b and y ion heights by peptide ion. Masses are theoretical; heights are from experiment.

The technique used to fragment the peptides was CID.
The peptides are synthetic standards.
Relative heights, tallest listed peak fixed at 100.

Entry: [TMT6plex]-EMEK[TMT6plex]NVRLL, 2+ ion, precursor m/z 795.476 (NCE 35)
    359.213 19 <b1>
    401.287 8 <y3>
    486.332 27 <y6++>
    488.781 4 <b4++>
    490.253 10 <b2>
    500.355 9 <y4>
    545.802 16 <b5++>
    550.853 4 <y7++>
    595.336 18 <b6++>
    614.398 11 <y5>
    616.373 78 <y8++>
    619.296 38 <b3>
    673.387 100 <b7++>
    729.929 81 <b8++>
    971.656 43 <y6>
    976.554 9 <b4>
    1090.597 15 <b5>
    1100.699 12 <y7>
    1189.665 10 <b6>
    1231.739 26 <y8>

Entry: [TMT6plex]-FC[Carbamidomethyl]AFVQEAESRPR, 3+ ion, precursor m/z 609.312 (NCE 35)
    175.119 3 <y1>
    258.156 64 <y4++>
    272.172 31 <y2>
    322.677 1 <y5++>
    358.196 40 <y6++>
    377.239 8 <b1>
    422.717 8 <y7++>
    428.273 12 <y3>
    486.746 13 <y8++>
    515.305 14 <y4>
    536.281 11 <y9++>
    537.269 28 <b2>
    644.347 16 <y5>
    645.333 9 <y11++>
    715.385 21 <y6>
    725.349 23 <y12++>
    755.375 100 <b4>
    777.882 68 <b11++>
    826.409 36 <b12++>
    844.427 16 <y7>
    854.443 66 <b5>
    972.486 5 <y8>
    982.502 17 <b6>
    1071.554 1 <y9>
    1111.544 21 <b7>
    1182.582 4 <b8>
    1311.624 23 <b9>

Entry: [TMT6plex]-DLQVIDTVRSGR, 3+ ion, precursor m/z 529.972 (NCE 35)
    175.119 4 <y1>
    232.140 2 <y2>
    287.675 3 <y5++>
    319.172 9 <y3>
    338.198 100 <y6++>
    345.197 11 <b1>
    395.712 4 <y7++>
    452.254 4 <y8++>
    458.281 20 <b2>
    475.274 9 <y4>
    501.788 8 <y9++>
    565.817 2 <y10++>
    574.342 1 <y5>
    586.340 39 <b3>
    622.359 43 <y11++>
    635.372 8 <b9++>
    675.390 6 <y6>
    678.888 3 <b10++>
    685.408 43 <b4>
    707.399 17 <b11++>
    790.417 4 <y7>
    798.492 7 <b5>
    903.501 2 <y8>
    913.519 50 <b6>
    1014.567 2 <b7>

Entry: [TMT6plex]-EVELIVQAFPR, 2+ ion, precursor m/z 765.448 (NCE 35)
    272.172 2 <y2>
    359.213 8 <b1>
    419.240 1 <y3>
    458.281 5 <b2>
    472.290 1 <y8++>
    490.277 7 <y4>
    586.345 2 <y10++>
    587.324 33 <b3>
    618.336 6 <y5>
    700.408 100 <b4>
    717.404 11 <y6>
    813.492 18 <b5>
    830.488 7 <y7>
    912.560 7 <b6>
    943.572 11 <y8>
    1040.619 16 <b7>
    1072.615 9 <y9>
    1111.656 6 <b8>
    1171.683 13 <y10>
    1258.724 4 <b9>
    1355.777 3 <b10>

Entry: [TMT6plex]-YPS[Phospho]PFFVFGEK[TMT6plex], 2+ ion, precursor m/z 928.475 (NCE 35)
    376.276 6 <y1>
    393.234 34 <b1>
    562.340 7 <y3>
    600.337 1 <y8++>
    657.285 4 <b3>
    683.836 10 <y9++>
    709.408 13 <y4>
    732.362 4 <y10++>
    808.477 12 <y5>
    901.406 3 <b5>
    955.545 7 <y6>
    1048.474 4 <b6>
    1102.613 1 <y7>
    1147.543 4 <b7>
    1199.666 100 <y8>
    1294.611 3 <b8>
    1366.665 6 <y9>
    1463.717 26 <y10>
    1480.675 3 <b10>

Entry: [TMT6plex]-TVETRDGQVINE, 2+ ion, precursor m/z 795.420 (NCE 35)
    262.103 3 <y2>
    331.218 9 <b1>
    375.187 3 <y3>
    430.286 11 <b2>
    466.256 18 <b6++>
    494.767 3 <b7++>
    558.796 16 <b8++>
    559.329 35 <b3>
    608.330 35 <b9++>
    659.336 3 <y6>
    660.377 6 <b4>
    664.872 55 <b10++>
    721.894 100 <b11++>
    774.363 7 <y7>
    816.478 4 <b5>
    930.464 4 <y8>
    931.505 26 <b6>
    988.526 2 <b7>
    1031.512 41 <y9>
    1116.585 7 <b8>
    1160.554 8 <y10>
    1215.653 9 <b9>
    1259.623 11 <y11>
    1328.737 8 <b10>

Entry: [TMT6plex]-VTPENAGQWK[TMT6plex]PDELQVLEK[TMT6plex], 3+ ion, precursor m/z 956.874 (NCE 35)
    329.239 14 <b1>
    376.276 23 <y1>
    430.286 23 <b2>
    505.318 15 <y2>
    544.332 2 <y7++>
    829.000 20 <y10++>
    841.462 3 <b6>
    845.529 15 <y5>
    891.483 64 <b12++>
    958.613 8 <y6>
    986.069 2 <y12++>
    1014.580 12 <y13++>
    1026.542 18 <b8>
    1050.099 6 <y14++>
    1087.656 55 <y7>
    1107.120 12 <y15++>
    1126.110 15 <b16++>
    1182.652 20 <b17++>
    1202.683 5 <y8>
    1212.621 17 <b9>
    1220.168 44 <y17++>
    1247.173 15 <b18++>
    1270.692 32 <y18++>
    1299.736 100 <y9>
    1569.879 8 <b10>
    1656.994 6 <y10>
    1781.959 2 <b12>
    1843.073 2 <y11>

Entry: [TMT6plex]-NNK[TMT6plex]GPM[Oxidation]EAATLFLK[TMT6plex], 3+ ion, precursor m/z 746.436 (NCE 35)
    376.276 50 <y1>
    489.360 50 <y2>
    623.337 38 <b7++>
    636.428 88 <y3>
    658.855 100 <b8++>
    694.374 88 <b9++>
    749.512 12 <y4>
    801.440 50 <b11++>
    850.560 50 <y5>
    874.974 25 <b12++>
    921.597 38 <y6>
    931.516 25 <b13++>
    992.634 25 <y7>

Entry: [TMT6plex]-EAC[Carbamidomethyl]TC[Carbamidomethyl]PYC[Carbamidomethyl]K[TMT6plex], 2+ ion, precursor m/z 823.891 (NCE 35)
    359.213 26 <b1>
    376.276 15 <y1>
    430.250 20 <b2>
    529.254 1 <y6++>
    536.306 21 <y2>
    590.281 23 <b3>
    644.788 2 <y8++>
    691.328 26 <b4>
    699.370 6 <y3>
    796.422 100 <y4>
    851.359 40 <b5>
    956.453 31 <y5>
    1057.501 28 <y6>
    1111.475 12 <b7>
    1217.531 23 <y7>
    1271.506 14 <b8>
    1288.569 44 <y8>

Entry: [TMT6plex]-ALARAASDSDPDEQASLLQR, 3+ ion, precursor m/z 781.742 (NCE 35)
    414.291 1 <b2>
    485.328 1 <b3>
    493.285 28 <b8++>
    536.801 2 <b9++>
    578.801 2 <y10++>
    594.315 100 <b10++>
    616.378 2 <y5>
    687.415 3 <y6>
    700.354 17 <b12++>
    764.876 3 <b13++>
    815.473 4 <y7>
    816.379 1 <y15++>
    828.905 2 <b14++>
    864.424 2 <b15++>
    907.940 2 <b16++>
    944.516 11 <y8>
    964.482 2 <b17++>
    1021.024 1 <b18++>
    1022.009 1 <y19++>
    1085.053 2 <b19++>
    1156.596 34 <y10>
    1187.622 2 <b10>
    1358.655 5 <y12>

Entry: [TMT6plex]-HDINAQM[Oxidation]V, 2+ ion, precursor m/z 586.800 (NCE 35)
    265.122 9 <y2>
    355.195 1 <b4++>
    367.229 1 <b1>
    390.714 2 <b5++>
    393.180 3 <y3>
    454.743 26 <b6++>
    464.217 2 <y4>
    482.256 5 <b2>
    528.261 100 <b7++>
    595.340 6 <b3>
    709.383 8 <b4>
    780.420 12 <b5>
    908.479 23 <b6>